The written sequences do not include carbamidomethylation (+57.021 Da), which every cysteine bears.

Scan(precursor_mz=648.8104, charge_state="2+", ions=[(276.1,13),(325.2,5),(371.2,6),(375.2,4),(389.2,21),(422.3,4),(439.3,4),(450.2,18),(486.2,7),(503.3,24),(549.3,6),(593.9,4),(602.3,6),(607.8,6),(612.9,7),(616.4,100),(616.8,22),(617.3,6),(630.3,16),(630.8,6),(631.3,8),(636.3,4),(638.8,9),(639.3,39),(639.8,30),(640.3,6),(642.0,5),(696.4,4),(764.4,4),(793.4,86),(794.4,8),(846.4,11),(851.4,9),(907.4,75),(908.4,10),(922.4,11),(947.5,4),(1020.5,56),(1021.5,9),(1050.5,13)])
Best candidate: M(+15.99)VQASEDLLM(+15.99)K - very likely
Intensity explained: 19%
Cleavages seen: 4 of 10
Neutral mass: 1295.606 Da
What each peak is: {"276.1": "y2-H2O", "375.2": "b3", "389.2": "y3-H2O", "503.3": "y4-NH3", "639.8": "prec-H2O++", "764.4": "y6", "851.4": "y7", "922.4": "y8", "1050.5": "y9"}

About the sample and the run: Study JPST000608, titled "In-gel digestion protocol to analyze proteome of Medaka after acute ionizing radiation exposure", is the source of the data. Peptides were generated by digestion with trypsin. MS2 resolution: low (0.5 m/z tolerance).